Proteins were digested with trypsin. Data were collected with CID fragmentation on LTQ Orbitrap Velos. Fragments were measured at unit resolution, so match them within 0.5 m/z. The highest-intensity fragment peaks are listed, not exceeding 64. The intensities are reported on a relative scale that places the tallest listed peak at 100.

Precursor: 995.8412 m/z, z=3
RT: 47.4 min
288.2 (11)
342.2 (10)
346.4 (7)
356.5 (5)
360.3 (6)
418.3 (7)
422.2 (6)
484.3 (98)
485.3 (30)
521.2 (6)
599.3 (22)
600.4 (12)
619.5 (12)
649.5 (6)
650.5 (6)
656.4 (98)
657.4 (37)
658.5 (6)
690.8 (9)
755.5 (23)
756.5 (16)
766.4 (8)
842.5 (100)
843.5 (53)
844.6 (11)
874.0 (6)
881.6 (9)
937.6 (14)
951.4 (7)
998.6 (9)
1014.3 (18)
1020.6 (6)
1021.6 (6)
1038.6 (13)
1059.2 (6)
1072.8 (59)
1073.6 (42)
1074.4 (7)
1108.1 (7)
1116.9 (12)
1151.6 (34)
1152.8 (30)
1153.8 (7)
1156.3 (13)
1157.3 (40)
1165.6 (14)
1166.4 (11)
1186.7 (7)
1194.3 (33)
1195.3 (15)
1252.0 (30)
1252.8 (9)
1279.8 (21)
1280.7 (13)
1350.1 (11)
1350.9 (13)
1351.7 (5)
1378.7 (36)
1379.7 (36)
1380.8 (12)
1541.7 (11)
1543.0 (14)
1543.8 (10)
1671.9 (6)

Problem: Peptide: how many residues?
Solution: Residues: 25.

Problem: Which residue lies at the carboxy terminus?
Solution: R = arginine.

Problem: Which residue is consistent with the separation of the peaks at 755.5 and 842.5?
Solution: A gap of 87.0 fits serine (S), residue mass 87.0.

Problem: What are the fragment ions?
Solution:
mz,ion
288.2,y2 +LR
484.3,y4 +PV
599.3,y5 +D
656.4,y6 +G
755.5,y7 +V
842.5,y8 +S
998.6,y10 +GV
1186.7,y12 +TS
418.3,b1 +[iTRAQ8plex]-L
360.3,b4^2+ +EGD
937.6,b6 +M[Oxidation]A
1038.6,b7 +T
1151.6,b8 +I
1279.8,b9 +Q
1378.7,b10 +V
1541.7,b11 +Y
951.4,b14^2+ +EET
1072.8,b17^2+ +SGV
1165.6,b19^2+ +SV
1194.3,b20^2+ +G
1252.0,b21^2+ +D
1350.1,b23^2+ +PV
649.5,y13-H2O^2+
1020.6,b7-H2O
1014.3,b16-H2O^2+
485.3,y4 iso1
657.4,y6 iso1
843.5,y8 iso1
1152.8,b8 iso1
1280.7,b9 iso1
1379.7,b10 iso1

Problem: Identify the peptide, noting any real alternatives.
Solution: [iTRAQ8plex]-LEGDM[Oxidation]ATIQVYEETSGVSVGDPVLR
Conf.: 99%

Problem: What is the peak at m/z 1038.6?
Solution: m/z: 1038.6 | Ion: b7 | Description: the first 7 residues (LEGDMAT), charge 1+